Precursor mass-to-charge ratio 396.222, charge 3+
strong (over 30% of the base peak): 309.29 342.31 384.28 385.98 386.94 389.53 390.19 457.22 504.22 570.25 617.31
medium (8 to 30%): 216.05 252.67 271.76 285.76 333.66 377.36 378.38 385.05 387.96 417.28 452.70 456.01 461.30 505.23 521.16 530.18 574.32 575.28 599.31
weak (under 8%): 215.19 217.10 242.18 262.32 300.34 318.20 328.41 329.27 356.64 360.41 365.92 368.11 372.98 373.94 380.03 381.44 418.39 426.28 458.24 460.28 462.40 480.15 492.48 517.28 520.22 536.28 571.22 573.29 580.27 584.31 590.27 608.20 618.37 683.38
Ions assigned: 318.20 [y3 +NGK] | 417.28 [y4 +V] | 504.22 [y5 +S] | 252.67 [y5++] | 617.31 [y6 +L] | 309.29 [y6++] | 457.22 [b4] | 570.25 [b5 +I] | 285.76 [b5++] | 683.38 [b6 +L] | 342.31 [b6++] | 385.98 [b7++ +S] | 521.16 [b10++ +VNG] | 599.31 [y6-H2O] | 333.66 [b6-NH3++ or b6-H2O++] | 390.19 [parent-H2O+++] | 418.39 [y4 iso1] | 458.24 [b4 iso1] | 505.23 [y5 iso1] | 571.22 [b5 iso1] | 618.37 [y6 iso1]
Matches: {"RGDQILSVNGK": "99%"}
Modifications: none; Elemental formula: C49H87N17O17; Intensity explained: 56%; Bonds covered: 6 of 10; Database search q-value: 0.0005; Measured neutral mass: 1185.644 Da; Residues the ladder does not order: R1-Q4, N9-G10

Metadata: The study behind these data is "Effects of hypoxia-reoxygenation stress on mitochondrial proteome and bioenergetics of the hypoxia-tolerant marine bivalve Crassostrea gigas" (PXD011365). The sample analysed here came from Magallana gigas. Recorded for this sample: material: gill mitochondria; extract: phosphoprotein-enriched mitochondrial proteins. The proteins underwent trypsin digestion. Fragment m/z values are accurate only to about 0.5.